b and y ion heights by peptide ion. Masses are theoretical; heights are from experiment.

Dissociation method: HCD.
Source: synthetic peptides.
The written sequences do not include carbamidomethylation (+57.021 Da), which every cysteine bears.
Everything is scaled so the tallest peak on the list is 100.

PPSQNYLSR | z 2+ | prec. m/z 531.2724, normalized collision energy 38
175.119 = 19 y1
195.113 = 5 b2
262.151 = 11 y2
282.145 = 3 b3
375.235 = 8 y3
410.203 = 3 b4
482.746 = 22 y8++
524.246 = 2 b5
538.298 = 14 y4
652.341 = 28 y5
687.310 = 2 b6
780.400 = 21 y6
800.394 = 2 b7
867.432 = 79 y7
964.485 = 100 y8

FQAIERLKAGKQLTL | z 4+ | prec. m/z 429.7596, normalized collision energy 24
132.102 = 23 y1
233.150 = 10 y2
276.134 = 23 b2
347.171 = 2 b3
457.289 = 5 y12+++
474.292 = 6 y4
480.968 = 100 y13+++
495.296 = 4 b13+++
523.654 = 38 y14+++
528.979 = 11 b14+++
529.311 = 10 b9++
628.888 = 6 y11++
685.430 = 4 y12++
730.446 = 4 y7

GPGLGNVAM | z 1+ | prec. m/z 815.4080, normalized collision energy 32
150.058 = 8 y1
155.081 = 33 b2
212.103 = 75 b3
221.095 = 14 y2
320.164 = 11 y3
325.187 = 72 b4
382.208 = 31 b5
434.207 = 44 y4
496.251 = 53 b6
595.320 = 100 b7
604.312 = 17 y6
666.357 = 47 b8
758.387 = 22 y8

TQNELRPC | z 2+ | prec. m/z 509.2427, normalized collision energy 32
179.048 = 3 y1
230.114 = 27 b2
276.101 = 25 y2
344.156 = 2 b3
432.202 = 14 y3
473.199 = 2 b4
545.286 = 29 y4
674.329 = 18 y5
742.384 = 6 b6
788.372 = 100 y6
916.431 = 2 y7

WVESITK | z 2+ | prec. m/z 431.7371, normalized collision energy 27
147.113 = 24 y1
248.160 = 26 y2
286.155 = 12 b2
361.245 = 4 y3
415.198 = 1 b3
448.277 = 21 y4
577.319 = 100 y5
676.388 = 83 y6

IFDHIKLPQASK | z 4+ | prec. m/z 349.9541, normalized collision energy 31
147.113 = 43 y1
234.145 = 38 y2
265.650 = 60 y5++
305.182 = 54 y3
322.192 = 4 y6++
341.210 = 30 y9+++
377.716 = 13 b6++
379.552 = 21 y10+++
386.240 = 12 y7++
428.575 = 13 y11+++
433.241 = 21 y4
442.782 = 5 y8++
511.311 = 15 y9++
513.246 = 30 b4
530.293 = 100 y5
568.825 = 11 y10++
643.377 = 24 y6
754.425 = 21 b6
771.472 = 20 y7
884.556 = 9 y8

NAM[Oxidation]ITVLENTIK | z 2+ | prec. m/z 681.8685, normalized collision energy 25
147.113 = 8 y1
186.087 = 14 b2
260.197 = 3 y2
333.123 = 81 b3
359.211 = 2 y6++
361.245 = 4 y3
446.207 = 22 b4
475.287 = 11 y4
547.254 = 8 b5
589.328 = 27 y10++
604.330 = 21 y5
624.847 = 7 y11++
646.323 = 3 b6
717.414 = 57 y6
759.407 = 3 b7
816.483 = 36 y7
888.450 = 1 b8
917.530 = 100 y8
1030.614 = 54 y9
1177.650 = 17 y10

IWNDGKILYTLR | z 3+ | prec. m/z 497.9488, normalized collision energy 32
175.119 = 14 y1
276.661 = 1 y4++
288.203 = 5 y2
300.171 = 17 b2
389.251 = 27 y3
414.224 = 5 b7++
453.792 = 3 y7++
482.303 = 19 y8++
539.816 = 16 y9++
552.314 = 75 y4
586.262 = 2 b5
596.838 = 61 y10++
665.398 = 100 y5
689.878 = 61 y11++
714.357 = 8 b6
778.482 = 95 y6
827.441 = 7 b7
906.577 = 9 y7
963.599 = 22 y8
1078.625 = 16 y9
1192.668 = 6 y10
1204.636 = 5 b10